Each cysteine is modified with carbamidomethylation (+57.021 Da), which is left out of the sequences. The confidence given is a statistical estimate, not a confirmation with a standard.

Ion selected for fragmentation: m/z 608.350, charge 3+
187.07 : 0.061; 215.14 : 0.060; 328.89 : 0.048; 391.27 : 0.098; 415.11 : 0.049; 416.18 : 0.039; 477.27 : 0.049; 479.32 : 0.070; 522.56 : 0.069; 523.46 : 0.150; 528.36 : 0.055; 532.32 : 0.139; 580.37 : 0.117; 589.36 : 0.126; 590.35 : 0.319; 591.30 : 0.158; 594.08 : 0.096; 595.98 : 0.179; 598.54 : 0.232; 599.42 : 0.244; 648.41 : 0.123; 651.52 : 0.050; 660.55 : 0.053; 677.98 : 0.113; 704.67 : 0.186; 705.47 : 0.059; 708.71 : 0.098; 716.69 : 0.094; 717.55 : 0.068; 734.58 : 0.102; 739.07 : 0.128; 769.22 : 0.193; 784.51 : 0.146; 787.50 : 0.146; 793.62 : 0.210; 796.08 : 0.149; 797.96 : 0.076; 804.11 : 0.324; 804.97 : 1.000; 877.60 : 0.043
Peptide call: TLAEIAK[Label:2H(4)]VELDNMPLR[Label:13C(6)]
Confidence: 99%
Monoisotopic mass: 1822.0268 Da | Share of listed intensity explained: 36% | Bond coverage: 6 of 15 | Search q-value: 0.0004 | Protein: Non-POU domain-containing octamer-binding protein (NONO, Q15233) | Protein positions: 120-135 | Organism: Homo sapiens | Neutral mass: 1822.028 Da
Labelled peaks:
- 391.27: y3
- 522.56: y4
- 648.41: y11++
- 804.97: y14++
- 215.14: b2
- 415.11: b4
- 528.36: b5
- 599.42: b6
- 651.52: b12++
- 716.69: b13++
- 796.08: y14-H2O++
- 187.07: a2

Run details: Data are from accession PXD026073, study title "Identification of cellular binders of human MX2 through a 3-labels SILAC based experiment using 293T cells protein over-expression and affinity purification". Organism of origin: Homo sapiens. Proteins were digested with trypsin. Run on LTQ Orbitrap Velos. Low-resolution MS/MS; allow 0.5 m/z on fragment masses.